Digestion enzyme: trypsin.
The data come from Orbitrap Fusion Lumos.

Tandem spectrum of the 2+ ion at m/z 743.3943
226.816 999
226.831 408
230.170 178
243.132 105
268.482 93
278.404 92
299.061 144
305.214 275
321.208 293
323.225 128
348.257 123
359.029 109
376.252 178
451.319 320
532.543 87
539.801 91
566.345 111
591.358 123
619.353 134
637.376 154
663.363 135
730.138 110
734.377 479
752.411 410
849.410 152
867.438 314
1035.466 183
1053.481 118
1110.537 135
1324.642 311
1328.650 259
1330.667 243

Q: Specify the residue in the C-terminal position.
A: K = lysine.

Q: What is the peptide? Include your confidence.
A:
  [TMTpro]-AGWN[Deamidated]DADK[TMTpro]	0.99

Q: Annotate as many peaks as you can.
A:
b4	734.377
y4	752.411
y1	451.319
y5	867.438
cleaved tag	305.214
b7	1035.466
b1	376.252
y3	637.376
b5	849.410
y7	1110.537
b3	619.353
a1	348.257
a3	591.358
y2	566.345